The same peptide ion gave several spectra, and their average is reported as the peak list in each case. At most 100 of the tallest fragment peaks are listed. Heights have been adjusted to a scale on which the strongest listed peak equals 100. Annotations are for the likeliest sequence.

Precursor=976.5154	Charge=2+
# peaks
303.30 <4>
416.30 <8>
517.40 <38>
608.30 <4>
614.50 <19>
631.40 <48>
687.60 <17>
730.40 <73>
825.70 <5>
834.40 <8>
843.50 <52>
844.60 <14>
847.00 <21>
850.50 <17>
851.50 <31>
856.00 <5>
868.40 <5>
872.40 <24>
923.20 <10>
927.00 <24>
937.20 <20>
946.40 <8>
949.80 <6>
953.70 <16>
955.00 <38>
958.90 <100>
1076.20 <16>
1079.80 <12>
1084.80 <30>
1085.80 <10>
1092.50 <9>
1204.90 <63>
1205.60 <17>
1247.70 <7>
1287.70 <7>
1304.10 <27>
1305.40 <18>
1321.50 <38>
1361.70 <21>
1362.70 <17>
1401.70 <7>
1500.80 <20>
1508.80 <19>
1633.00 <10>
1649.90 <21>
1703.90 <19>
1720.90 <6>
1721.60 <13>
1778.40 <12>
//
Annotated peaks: 730.40: y7, 843.50: y8, 631.40: y6, 1321.50: b11, 517.40: y5, 851.50: b7-NH3, 1084.80: y10, 1649.90: b14, 1361.70: y12, 1508.80: y13, 1703.90: b15-NH3, 1362.70: y12+i, 1205.60: b10-NH3, 850.50: b7-H2O, 844.60: y8+i, 1085.80: y10+i, 1633.00: b14-NH3, 1092.50: b9-NH3, 416.30: y4, 1247.70: y11, 1720.90: b15, 868.40: b7, 303.30: y3
Putative peptide: EISNFNYLQIVNTLAGR [99%]
PTMs: none
Theoretical neutral mass: 1951.0163 Da
Bond coverage: 11 of 16
From protein: Beige protein homolog 1 (lvs1, Q7LKZ7)
Organism: Schizosaccharomyces pombe
Residues whose order the peaks leave open: E1-N4, L8-Q9, G16-R17

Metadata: Organism(s): Schizosaccharomyces pombe. The data were collected using CID fragmentation. Expect fragment mass errors of up to 0.5 m/z.